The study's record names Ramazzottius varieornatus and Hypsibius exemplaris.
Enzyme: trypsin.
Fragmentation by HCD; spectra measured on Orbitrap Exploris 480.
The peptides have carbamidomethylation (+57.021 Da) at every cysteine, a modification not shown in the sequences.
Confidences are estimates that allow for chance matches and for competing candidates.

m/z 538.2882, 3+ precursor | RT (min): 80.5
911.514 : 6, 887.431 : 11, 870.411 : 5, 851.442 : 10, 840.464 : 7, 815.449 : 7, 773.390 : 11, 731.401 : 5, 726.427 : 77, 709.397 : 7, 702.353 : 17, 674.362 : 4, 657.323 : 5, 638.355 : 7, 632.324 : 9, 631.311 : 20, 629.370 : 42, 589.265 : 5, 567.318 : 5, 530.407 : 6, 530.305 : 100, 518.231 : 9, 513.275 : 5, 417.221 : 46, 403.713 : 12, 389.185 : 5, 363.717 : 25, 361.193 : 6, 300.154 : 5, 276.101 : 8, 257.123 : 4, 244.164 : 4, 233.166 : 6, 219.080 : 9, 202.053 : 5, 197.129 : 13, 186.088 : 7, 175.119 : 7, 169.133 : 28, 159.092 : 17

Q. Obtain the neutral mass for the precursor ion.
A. Computed: 1611.843 Da. Method: (m/z − 1.00728) × 3.

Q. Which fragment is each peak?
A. 169.133 [int PV-CO], 175.119 [y1], 186.088 [int AN], 197.129 [int PV], 219.080 [b2], 257.123 [int AAN], 276.101 [b3], 300.154 [int GLE], 361.193 [a4], 363.717 [y7++], 389.185 [b4], 417.221 [y4], 513.275 [y5-NH3], 518.231 [b5], 530.305 [y5], 567.318 [b6-CH4SO], 629.370 [y6], 631.311 [b6], 638.355 [b7-CH4SO], 702.353 [b7], 709.397 [y7-NH3], 726.427 [y7], 773.390 [b8], 840.464 [y8], 870.411 [b9-NH3], 887.431 [b9], 911.514 [y9]

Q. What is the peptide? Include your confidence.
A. AM(ox)GLELAANPVLGNAR
Estimated confidence: secure

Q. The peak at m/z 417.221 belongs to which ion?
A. The m/z 417.221 peak is y4, meaning the last 4 residues (GNAR), charge 1+.

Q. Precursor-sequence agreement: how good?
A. Computed m/z 538.2874, giving +1.5 ppm error.

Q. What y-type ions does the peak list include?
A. y1, y4, y5, y6, y7, y8 and y9.